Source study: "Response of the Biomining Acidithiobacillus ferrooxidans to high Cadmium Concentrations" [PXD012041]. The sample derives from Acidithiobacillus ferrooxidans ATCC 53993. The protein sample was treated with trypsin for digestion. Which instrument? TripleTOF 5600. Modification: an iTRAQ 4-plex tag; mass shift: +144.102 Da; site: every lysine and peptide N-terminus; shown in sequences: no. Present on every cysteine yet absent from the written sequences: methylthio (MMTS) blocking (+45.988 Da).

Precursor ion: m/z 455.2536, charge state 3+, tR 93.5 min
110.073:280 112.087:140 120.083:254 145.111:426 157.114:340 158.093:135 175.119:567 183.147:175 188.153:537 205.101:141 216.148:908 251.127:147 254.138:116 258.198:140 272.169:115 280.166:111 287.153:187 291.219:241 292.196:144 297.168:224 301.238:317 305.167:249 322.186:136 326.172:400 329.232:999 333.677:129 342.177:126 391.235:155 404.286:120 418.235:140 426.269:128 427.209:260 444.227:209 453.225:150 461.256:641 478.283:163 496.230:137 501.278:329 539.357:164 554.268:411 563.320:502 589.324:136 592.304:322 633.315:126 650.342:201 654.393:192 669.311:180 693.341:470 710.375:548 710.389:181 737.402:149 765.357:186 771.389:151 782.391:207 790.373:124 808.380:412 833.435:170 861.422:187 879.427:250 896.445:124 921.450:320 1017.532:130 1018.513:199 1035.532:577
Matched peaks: 175.119 -> y1 | 478.283 -> y3 | 305.167 -> y4^2 | 710.375 -> y5 | 1035.532 -> y8 | 216.148 -> b1 | 329.232 -> b2 | 539.357 -> b4 | 654.393 -> b5 | 158.093 -> y1-17 | 461.256 -> y3-17 | 592.304 -> y4-17 | 693.341 -> y5-17 | 808.380 -> y6-17 | 921.450 -> y7-17 | 1017.532 -> y8-18 | 1018.513 -> y8-17 | 188.153 -> a1 | 301.238 -> a2 | 326.172 -> internal PLD | 112.087 -> Imm-R-17 | 120.083 -> Imm-F | 145.111 -> whole tag
Possible sequences:
* AIPLDTMFRR - 99%
Mods: only the fixed ones
Theoretical neutral mass: 1362.7564 Da
Mass error: -12.7 ppm
From protein: Fructose-1,6-bisphosphate aldolase (DN052_12450, A0A2W1K0W2)
Species: Acidithiobacillus ferrooxidans
Observed mass: 1362.739 Da
Order taken from the database: P3-L4, F8-R9